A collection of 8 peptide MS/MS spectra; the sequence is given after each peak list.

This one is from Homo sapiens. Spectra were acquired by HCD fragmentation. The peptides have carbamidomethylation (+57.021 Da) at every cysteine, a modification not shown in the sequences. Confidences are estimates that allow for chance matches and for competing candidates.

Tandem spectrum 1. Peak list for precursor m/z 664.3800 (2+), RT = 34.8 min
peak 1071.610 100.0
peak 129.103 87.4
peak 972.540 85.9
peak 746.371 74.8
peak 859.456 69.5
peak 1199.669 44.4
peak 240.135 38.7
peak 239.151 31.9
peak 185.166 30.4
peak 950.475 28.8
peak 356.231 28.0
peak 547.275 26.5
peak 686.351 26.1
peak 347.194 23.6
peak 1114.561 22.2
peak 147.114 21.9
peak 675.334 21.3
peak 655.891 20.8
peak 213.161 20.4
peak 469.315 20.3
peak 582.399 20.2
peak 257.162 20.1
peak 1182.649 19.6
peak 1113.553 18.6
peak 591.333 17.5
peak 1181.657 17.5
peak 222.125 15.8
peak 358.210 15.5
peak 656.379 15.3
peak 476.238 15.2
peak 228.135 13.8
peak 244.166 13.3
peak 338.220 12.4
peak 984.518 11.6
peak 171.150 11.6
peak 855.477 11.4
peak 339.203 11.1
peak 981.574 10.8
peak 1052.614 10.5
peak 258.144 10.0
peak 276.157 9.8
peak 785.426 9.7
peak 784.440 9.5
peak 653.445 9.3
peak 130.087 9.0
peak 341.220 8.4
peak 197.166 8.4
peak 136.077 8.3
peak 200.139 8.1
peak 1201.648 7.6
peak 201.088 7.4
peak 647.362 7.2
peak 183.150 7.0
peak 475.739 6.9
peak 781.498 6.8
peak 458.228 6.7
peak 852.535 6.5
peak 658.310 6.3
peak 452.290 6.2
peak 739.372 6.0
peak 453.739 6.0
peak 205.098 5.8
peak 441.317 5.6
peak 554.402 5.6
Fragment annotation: 129.103: y1-H2O, 130.087: y1-NH3, 147.114: y1, 185.166: int(VL-CO), 200.139: int(QV-CO), 201.088: int(AE), 213.161: int(VL), 228.135: int(QV), 239.151: b2-H2O, 240.135: b2-NH3, 257.162: b2, 258.144: y2-H2O, 276.157: y2, 338.220: b3-H2O, 339.203: b3-NH3, 341.220: int(QVL), 347.194: y3, 356.231: b3, 452.290: b4-NH3, 458.228: y4-H2O, 469.315: b4, 476.238: y4, 547.275: y5, 554.402: a5, 582.399: b5, 591.333: b11++, 658.310: y6-NH3, 675.334: y6, 746.371: y7, 781.498: b7, 852.535: b8, 859.456: y8, 972.540: y9, 981.574: b9, 1052.614: b10, 1071.610: y10, 1181.657: b11, 1182.649: y11-NH3, 1199.669: y11
Top hit: KQVLLAQAEAEK, probability 0.90
Chemical formula: C58H102N16O19
Monoisotopic mass: 1326.7507 Da
Precursor mass error: -4.0 ppm
Observed mass: 1326.745 Da

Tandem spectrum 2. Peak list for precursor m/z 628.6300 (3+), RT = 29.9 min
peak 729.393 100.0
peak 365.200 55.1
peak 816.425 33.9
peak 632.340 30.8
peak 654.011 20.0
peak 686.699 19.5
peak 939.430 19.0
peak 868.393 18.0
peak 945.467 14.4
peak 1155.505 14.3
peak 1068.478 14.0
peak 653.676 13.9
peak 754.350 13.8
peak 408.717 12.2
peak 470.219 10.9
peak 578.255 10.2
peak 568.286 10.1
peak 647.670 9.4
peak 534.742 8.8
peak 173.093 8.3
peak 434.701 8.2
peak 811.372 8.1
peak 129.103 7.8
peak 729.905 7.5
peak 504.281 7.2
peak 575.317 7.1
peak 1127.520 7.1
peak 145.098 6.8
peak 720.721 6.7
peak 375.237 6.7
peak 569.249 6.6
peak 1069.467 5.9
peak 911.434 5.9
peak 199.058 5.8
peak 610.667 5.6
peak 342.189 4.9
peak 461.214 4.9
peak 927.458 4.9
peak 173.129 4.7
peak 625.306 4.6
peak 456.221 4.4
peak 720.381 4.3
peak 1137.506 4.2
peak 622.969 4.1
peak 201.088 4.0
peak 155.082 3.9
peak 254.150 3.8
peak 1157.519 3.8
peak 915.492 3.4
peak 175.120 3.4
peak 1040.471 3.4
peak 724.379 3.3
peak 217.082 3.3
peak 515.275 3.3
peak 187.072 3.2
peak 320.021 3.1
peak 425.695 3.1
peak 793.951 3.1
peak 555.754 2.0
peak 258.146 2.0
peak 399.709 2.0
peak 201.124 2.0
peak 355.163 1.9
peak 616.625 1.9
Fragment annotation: 155.082: int(PG), 173.093: int(AE-CO), 173.129: int(SL-CO), 175.120: y1, 187.072: int(EG), 201.088: int(AE), 201.124: int(SL), 217.082: int(ES), 342.189: b3, 355.163: int(QPE), 365.200: y7++, 375.237: y3, 399.709: y8-H2O++, 408.717: y8++, 425.695: b9-H2O++, 434.701: b9++, 461.214: b10-H2O++, 470.219: b10++, 504.281: y4, 534.742: b11++, 568.286: b5, 569.249: b12-H2O++, 575.317: y5, 578.255: b12++, 625.306: b6, 632.340: y6, 729.393: y7, 754.350: b7, 811.372: b8, 816.425: y8, 868.393: b9, 911.434: a10, 927.458: y9-H2O, 939.430: b10, 945.467: y9, 1068.478: b11, 1127.520: a12, 1137.506: b12-H2O, 1155.505: b12
Top hit: GRQPEGEGGAESPGAESLR, probability 0.90
Chemical formula: C75H122N26O31
Monoisotopic mass: 1882.8769 Da
Precursor mass error: -4.6 ppm
Observed mass: 1882.868 Da

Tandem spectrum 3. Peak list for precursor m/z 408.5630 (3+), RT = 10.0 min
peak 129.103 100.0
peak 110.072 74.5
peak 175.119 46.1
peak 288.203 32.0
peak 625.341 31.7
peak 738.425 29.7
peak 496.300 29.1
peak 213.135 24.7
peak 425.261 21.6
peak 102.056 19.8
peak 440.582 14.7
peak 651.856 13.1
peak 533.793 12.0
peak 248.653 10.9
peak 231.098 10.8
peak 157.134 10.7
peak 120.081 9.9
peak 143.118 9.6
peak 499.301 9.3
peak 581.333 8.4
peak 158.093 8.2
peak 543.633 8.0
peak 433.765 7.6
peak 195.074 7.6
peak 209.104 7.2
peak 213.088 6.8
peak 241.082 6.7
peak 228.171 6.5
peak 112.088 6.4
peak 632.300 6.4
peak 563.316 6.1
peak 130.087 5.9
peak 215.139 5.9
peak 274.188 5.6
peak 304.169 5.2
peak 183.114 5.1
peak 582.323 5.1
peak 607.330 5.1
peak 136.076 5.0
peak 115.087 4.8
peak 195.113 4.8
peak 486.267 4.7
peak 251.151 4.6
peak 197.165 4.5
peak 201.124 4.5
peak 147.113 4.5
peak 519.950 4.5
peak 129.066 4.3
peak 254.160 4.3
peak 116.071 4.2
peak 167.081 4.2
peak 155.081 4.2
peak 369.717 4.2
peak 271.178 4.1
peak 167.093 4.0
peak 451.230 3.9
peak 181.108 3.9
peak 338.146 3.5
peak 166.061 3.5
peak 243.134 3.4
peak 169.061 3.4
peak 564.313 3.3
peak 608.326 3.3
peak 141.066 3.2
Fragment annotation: 102.056: a1, 110.072: immonium H, 112.088: immonium R-NH3, 158.093: y1-NH3, 175.119: y1, 181.108: int(AH-CO), 209.104: int(AH), 213.135: y3++, 215.139: int(LE-CO), 228.171: int(VK), 231.098: a2, 241.082: b2-H2O, 243.134: int(LE), 248.653: y4++, 251.151: int(HI), 271.178: y2-NH3, 288.203: y2, 304.169: y5-H2O++, 338.146: int(EAH), 369.717: y6++, 425.261: y3, 433.765: y7++, 451.230: int(LEAH), 496.300: y4, 581.333: b5-H2O, 607.330: y5-H2O, 625.341: y5, 738.425: y6
Top hit: EEVKLEAHIR, probability 0.90
Chemical formula: C53H90N16O17
Monoisotopic mass: 1222.6670 Da
Precursor mass error: +0.2 ppm
Observed mass: 1222.667 Da

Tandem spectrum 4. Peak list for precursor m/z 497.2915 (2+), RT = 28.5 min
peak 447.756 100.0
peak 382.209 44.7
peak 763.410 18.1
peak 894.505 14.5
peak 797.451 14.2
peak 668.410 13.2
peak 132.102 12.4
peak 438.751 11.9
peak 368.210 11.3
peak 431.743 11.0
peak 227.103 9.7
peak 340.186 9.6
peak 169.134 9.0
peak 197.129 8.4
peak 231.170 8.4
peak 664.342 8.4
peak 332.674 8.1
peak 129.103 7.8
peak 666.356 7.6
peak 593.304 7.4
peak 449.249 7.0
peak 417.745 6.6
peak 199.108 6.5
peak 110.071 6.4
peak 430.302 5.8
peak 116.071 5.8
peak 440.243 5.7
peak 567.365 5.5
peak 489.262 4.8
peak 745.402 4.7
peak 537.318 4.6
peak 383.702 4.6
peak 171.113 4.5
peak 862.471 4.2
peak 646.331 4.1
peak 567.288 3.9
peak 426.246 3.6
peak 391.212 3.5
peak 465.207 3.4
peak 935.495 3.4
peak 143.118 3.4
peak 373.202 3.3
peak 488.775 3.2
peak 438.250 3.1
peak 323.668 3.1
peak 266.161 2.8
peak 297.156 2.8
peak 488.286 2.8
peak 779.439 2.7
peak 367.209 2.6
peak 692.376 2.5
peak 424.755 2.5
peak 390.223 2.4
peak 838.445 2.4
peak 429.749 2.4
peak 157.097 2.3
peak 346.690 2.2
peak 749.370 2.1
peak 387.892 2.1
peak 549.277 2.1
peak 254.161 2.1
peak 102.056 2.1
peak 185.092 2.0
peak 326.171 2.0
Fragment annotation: 102.056: immonium E, 110.071: immonium H, 132.102: y1, 143.118: int(AV-CO), 169.134: a2, 171.113: int(AV), 197.129: b2, 199.108: int(PE-CO), 227.103: int(PE), 231.170: y2, 266.161: int(HK), 326.171: b3, 346.690: b6++, 367.209: int(THK), 373.202: b7-H2O++, 382.209: b7++, 390.223: y7-H2O++, 430.302: y4, 431.743: b8++, 438.751: y8-H2O++, 447.756: y8++, 465.207: int(PETH), 488.286: precursor-H2O++, 488.775: precursor-NH3++, 567.365: y5, 593.304: int(PETHK), 664.342: int(PETHKA), 668.410: y6, 692.376: b6, 745.402: b7-H2O, 763.410: b7, 779.439: y7-H2O, 797.451: y7, 862.471: b8, 894.505: y8
Top hit: VPETHKAVL, probability 0.99
Chemical formula: C45H76N12O13
Monoisotopic mass: 992.5655 Da
Precursor mass error: +3.0 ppm
Observed mass: 992.568 Da

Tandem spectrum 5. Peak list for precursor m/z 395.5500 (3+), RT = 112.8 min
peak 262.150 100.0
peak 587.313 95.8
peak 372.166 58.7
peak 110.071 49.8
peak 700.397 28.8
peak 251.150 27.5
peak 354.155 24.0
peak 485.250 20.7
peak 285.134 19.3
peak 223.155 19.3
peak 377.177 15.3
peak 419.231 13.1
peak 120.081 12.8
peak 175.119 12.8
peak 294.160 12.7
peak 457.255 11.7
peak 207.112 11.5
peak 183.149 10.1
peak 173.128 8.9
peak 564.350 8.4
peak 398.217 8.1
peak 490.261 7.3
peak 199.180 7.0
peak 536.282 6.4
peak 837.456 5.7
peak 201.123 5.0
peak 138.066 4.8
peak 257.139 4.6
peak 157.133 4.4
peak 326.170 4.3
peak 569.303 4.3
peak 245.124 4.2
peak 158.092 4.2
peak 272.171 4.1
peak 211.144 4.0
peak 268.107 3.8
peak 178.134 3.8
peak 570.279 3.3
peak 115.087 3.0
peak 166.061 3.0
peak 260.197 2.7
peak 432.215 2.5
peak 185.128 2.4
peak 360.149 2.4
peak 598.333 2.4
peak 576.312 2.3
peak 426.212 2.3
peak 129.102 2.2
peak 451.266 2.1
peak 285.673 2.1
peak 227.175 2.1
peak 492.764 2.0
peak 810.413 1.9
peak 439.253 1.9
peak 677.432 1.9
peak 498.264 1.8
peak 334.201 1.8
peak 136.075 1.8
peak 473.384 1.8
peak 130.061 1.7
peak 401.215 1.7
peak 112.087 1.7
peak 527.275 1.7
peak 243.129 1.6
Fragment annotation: 110.071: immonium H, 112.087: immonium R-NH3, 120.081: immonium F, 158.092: y1-NH3, 173.128: a2, 175.119: y1, 183.149: int(LP-CO), 201.123: b2, 211.144: int(LP), 223.155: int(HL-CO), 243.129: b4++, 245.124: y2-NH3, 251.150: int(HL), 257.139: int(FH-CO), 262.150: y2, 285.134: int(FH), 294.160: y5++, 326.170: int(PIN[+0.9840]), 354.155: int(SFH-H2O), 360.149: y3-NH3, 372.166: int(SFH), 377.177: y3, 398.217: int(FHL), 419.231: y7++, 439.253: int(LPIN[+0.9840]), 457.255: a4, 485.250: b4, 490.261: y4, 492.764: y8++, 527.275: y9-H2O++, 536.282: y9++, 569.303: y5-H2O, 587.313: y5, 598.333: b5, 700.397: y6, 837.456: y7
Top hit: ISFHLPIN[+0.9840]SR, probability 0.99
Chemical formula: C54H85N15O15
Monoisotopic mass: 1183.6350 Da
Precursor mass error: -5.7 ppm
Observed mass: 1183.628 Da

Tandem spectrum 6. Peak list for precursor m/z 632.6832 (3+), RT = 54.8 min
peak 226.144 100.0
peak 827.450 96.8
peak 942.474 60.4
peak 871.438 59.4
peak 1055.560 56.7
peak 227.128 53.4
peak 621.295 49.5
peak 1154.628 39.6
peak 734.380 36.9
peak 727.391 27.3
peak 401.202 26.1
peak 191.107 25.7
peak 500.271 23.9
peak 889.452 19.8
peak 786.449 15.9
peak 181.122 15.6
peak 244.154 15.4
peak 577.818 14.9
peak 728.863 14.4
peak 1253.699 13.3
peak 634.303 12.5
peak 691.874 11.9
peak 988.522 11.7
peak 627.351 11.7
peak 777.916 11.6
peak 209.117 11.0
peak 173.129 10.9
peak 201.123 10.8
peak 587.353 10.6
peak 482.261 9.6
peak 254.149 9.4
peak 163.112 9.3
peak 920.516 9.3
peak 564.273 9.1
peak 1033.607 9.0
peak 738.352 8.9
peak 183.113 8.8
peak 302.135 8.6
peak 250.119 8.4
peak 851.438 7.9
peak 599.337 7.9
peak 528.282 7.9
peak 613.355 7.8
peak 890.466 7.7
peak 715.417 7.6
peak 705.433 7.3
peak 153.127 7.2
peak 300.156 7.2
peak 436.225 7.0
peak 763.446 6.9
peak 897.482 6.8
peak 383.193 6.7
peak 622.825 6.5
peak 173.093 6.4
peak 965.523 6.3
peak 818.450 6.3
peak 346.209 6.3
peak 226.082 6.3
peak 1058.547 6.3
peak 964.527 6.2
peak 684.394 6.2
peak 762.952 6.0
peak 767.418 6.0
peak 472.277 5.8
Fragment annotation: 173.093: int(TA), 173.129: int(VT-CO), 183.113: int(VT-H2O), 201.123: int(VT), 300.156: int(AEV), 302.135: int(TAE), 401.202: int(VTAE), 436.225: y9++, 528.282: y11++, 564.273: y6, 577.818: y12++, 621.295: y7, 627.351: y13++, 691.874: y14++, 727.391: y15++, 734.380: y8, 767.418: b16++, 777.916: y16++, 818.450: y17-H2O++, 827.450: y17++, 871.438: y9, 942.474: y10, 1055.560: y11, 1154.628: y12, 1253.699: y13
Top hit: [+43.0058]-AKVTAEVVLAHLGGGSTSR, probability 0.95
Chemical formula: C80H138N26O27
Monoisotopic mass: 1895.0225 Da
Precursor mass error: +2.8 ppm
Observed mass: 1895.028 Da

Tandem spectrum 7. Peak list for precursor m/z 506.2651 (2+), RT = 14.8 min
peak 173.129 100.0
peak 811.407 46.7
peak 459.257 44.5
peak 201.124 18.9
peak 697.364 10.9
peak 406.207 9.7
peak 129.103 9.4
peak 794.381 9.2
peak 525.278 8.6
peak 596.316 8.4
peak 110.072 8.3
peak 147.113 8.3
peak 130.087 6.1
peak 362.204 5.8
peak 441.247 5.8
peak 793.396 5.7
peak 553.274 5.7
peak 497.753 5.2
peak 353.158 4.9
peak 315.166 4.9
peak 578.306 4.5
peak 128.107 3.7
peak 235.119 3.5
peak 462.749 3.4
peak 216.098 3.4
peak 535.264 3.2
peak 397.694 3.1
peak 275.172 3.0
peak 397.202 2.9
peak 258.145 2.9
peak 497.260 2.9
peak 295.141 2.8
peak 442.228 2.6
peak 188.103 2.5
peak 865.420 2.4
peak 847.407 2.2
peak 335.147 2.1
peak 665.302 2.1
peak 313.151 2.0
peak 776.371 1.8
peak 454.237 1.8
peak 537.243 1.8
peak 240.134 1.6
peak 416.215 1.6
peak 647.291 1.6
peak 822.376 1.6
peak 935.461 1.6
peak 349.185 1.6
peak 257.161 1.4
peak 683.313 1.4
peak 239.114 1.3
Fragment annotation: 110.072: immonium H, 129.103: y1-H2O, 130.087: y1-NH3, 147.113: y1, 173.129: a2, 188.103: int(NT-CO), 201.124: b2, 216.098: int(NT), 235.119: int(HP), 239.114: int(TH), 257.161: y2-H2O, 258.145: y2-NH3, 275.172: y2, 295.141: int(PSQ-H2O), 313.151: int(PSQ), 315.166: b3, 335.147: int(NTH-H2O), 349.185: y6++, 353.158: int(NTH), 362.204: y3, 397.202: y7-H2O++, 397.694: y7-NH3++, 406.207: y7++, 416.215: b4, 441.247: y4-H2O, 442.228: y4-NH3, 454.237: y8-NH3++, 459.257: y4, 462.749: y8++, 497.260: precursor-H2O++, 497.753: precursor-NH3++, 525.278: a5, 535.264: b5-H2O, 553.274: b5, 578.306: y5-H2O, 596.316: y5, 697.364: y6, 793.396: y7-H2O, 794.381: y7-NH3, 811.407: y7, 847.407: b8-H2O, 865.420: b8
Top hit: SINTHPSQK, probability 0.99
Chemical formula: C42H70N14O15
Monoisotopic mass: 1010.5145 Da
Precursor mass error: +1.1 ppm
Observed mass: 1010.516 Da

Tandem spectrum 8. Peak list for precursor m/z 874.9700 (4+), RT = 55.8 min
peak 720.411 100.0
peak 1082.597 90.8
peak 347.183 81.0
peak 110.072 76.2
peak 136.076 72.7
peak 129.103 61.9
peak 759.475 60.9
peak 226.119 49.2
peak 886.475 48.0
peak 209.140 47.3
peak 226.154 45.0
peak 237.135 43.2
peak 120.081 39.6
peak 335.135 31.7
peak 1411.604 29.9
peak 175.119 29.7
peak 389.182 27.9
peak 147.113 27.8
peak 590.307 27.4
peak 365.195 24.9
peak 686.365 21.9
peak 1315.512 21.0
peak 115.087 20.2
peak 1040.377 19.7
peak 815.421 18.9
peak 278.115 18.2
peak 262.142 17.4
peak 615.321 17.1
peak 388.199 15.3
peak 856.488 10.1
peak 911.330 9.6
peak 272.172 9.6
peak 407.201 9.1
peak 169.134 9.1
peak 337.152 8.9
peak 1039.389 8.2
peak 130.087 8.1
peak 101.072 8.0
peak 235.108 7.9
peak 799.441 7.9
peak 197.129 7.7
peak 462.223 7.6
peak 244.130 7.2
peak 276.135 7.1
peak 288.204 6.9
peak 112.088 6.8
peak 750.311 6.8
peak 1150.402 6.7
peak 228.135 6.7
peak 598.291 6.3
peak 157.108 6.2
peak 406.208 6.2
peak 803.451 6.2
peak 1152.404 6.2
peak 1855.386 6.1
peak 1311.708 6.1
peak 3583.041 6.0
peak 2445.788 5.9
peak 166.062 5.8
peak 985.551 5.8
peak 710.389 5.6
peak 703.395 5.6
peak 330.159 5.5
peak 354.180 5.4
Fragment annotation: 101.072: immonium Q, 110.072: immonium H, 112.088: immonium R-NH3, 157.108: y1-H2O, 175.119: y1, 209.140: a2, 237.135: b2, 272.172: y2, 347.183: b3-H2O, 354.180: int(QPQ), 365.195: b3, 590.307: b5, 598.291: y5-NH3, 615.321: y5, 686.365: y6, 703.395: int(PQVQLH), 799.441: y7, 803.451: b14++, 815.421: b7, 886.475: y8, 985.551: y9, 1082.597: y10, 1311.708: y12
Top hit: HVQPQPQPKPQVQLHVQSQTQPVSLANTQPR picked at isotope +1, probability 0.85
Chemical formula: C152H247N49O46
Monoisotopic mass: 3494.8495 Da
Observed mass: 3495.851 Da (M+1 peak)